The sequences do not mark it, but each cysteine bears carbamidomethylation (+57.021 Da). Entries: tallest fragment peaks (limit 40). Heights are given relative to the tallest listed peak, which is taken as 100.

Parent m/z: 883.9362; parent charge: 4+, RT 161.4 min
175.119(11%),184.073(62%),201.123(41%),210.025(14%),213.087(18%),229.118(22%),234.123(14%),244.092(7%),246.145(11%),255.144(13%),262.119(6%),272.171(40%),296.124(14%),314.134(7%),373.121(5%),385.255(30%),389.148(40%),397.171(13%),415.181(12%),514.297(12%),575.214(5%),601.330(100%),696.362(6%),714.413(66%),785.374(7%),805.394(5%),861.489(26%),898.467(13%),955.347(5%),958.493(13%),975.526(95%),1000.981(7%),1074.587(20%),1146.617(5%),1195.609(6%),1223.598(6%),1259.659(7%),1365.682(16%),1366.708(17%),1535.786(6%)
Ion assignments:
- 175.119: y1
- 201.123: a2
- 213.087: internal-PD
- 229.118: b2
- 234.123: internal-NF-CO
- 244.092: internal-DQ
- 255.144: y2-NH3
- 262.119: internal-NF
- 272.171: y2
- 296.124: internal-PDT-H2O
- 314.134: internal-PDT
- 385.255: y3
- 389.148: b3
- 415.181: internal-PDTT
- 514.297: y4
- 601.330: y5
- 714.413: y6
- 861.489: y7
- 958.493: y8-NH3
- 975.526: y8
- 1074.587: y9
- 1259.659: y11
- 1535.786: y13
Call: DLCPDTTPLLEDQIEKEFENAVNFISEIPR
Confidence: highly likely, 90%
Chemical formula: C155H242N38O54S
Error: +2.2 ppm
Share of listed intensity explained: 75%
Bond coverage: 13 of 29
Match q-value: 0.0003
Order taken from the database: D1-L2, P4-E17, F18-E19, N20-A21

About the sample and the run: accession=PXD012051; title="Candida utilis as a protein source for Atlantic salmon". Sample species: Salmo salar. For digestion, trypsin was used. Instrument: Q Exactive.